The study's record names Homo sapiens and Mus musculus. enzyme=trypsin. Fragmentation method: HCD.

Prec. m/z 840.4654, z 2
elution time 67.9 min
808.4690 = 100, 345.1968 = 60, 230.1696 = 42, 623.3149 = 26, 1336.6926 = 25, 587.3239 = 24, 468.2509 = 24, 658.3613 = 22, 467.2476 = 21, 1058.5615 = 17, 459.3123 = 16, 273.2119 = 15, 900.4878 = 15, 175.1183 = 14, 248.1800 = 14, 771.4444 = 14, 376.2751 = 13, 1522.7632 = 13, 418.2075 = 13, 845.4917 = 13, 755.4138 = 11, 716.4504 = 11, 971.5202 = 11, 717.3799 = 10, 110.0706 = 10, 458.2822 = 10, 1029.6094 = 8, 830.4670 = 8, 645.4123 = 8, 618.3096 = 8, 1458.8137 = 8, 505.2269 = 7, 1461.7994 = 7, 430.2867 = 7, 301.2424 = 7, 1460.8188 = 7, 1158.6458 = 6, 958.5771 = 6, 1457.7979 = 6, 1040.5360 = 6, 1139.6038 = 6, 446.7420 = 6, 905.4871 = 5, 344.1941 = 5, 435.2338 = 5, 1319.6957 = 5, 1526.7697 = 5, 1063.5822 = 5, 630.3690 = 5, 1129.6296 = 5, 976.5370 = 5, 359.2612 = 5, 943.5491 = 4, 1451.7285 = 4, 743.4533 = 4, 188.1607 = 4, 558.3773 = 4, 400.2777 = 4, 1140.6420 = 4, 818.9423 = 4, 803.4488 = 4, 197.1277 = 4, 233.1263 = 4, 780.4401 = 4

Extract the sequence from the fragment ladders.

The 2+ precursor at m/z 840.4654 corresponds to a neutral mass of 1678.916 Da.

b series, read from the N-terminus, starting from a proton (1.007):
b1 345.1968: +344.1895 = D with the terminal +229.16
b2 458.2822: +113.0854 = L/I
b3 587.3239: +129.0417 = E
b4 658.3613: +71.0374 = A
b5 771.4444: +113.0831 = L/I
b6 900.4878: +129.0434 = E
b7 971.5202: +71.0324 = A
b8 1058.5615: +87.0413 = S
(MH+ - H2O) less the final b ion: 603.35 = a stretch of undetermined residues

So far the sequence reads [+229.1629]-DLEALEAS(603.35 Da), with masses in place of the unread parts. L stands for leucine or isoleucine, which have the same mass.

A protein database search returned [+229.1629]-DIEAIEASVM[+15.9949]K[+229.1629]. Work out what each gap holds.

603.35: VM[+15.9949]K[+229.1629], 603.362 by calculation
Peptide mass: 1678.922 Da (calculated).

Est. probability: 99%
Matched peaks:
m/z 230.1696: cleaved tag
m/z 345.1968: b1
m/z 376.2751: y1
m/z 430.2867: a2
m/z 458.2822: b2
m/z 459.3123: y2-CH4SO
m/z 558.3773: y3-CH4SO
m/z 587.3239: b3
m/z 630.3690: a4
m/z 645.4123: y4-CH4SO
m/z 658.3613: b4
m/z 716.4504: y5-CH4SO
m/z 743.4533: a5
m/z 771.4444: b5
m/z 808.4690: precursor-CH4SO 2+
m/z 845.4917: y6-CH4SO
m/z 900.4878: b6
m/z 958.5771: y7-CH4SO
m/z 971.5202: b7
m/z 1029.6094: y8-CH4SO
m/z 1058.5615: b8
m/z 1139.6038: b9-H2O